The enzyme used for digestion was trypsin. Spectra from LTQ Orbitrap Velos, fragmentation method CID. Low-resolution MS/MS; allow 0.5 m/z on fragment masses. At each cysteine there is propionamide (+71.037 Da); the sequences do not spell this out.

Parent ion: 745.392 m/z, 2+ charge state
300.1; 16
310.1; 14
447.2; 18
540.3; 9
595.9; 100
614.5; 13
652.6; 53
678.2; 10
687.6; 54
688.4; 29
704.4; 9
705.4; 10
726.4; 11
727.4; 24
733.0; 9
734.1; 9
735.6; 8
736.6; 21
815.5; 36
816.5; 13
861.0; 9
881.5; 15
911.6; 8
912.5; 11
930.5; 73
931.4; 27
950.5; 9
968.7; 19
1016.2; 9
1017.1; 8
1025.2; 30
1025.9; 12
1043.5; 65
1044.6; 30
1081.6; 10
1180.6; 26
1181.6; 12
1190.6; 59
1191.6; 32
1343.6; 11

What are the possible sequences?
DAIFIDKFMVYK (confidence 0.99)

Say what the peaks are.
b3 (300.1); y2 (310.1); b4 (447.2); y4 (540.3); y9++ (595.9); y10++ (652.6); p-H2O++ (736.6); y6 (815.5); y6 isotope (816.5); y7-H2O (912.5); y7 (930.5); y7 isotope (931.4); b8 (950.5); y8 (1043.5); y8 isotope (1044.6); b9 (1081.6); b10 (1180.6); b10 isotope (1181.6); y9 (1190.6); y9 isotope (1191.6); b11 (1343.6)

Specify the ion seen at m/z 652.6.
The annotation at m/z 652.6 is y10++, which stands for the last 10 residues (IFIDKFMVYK), charge 2+.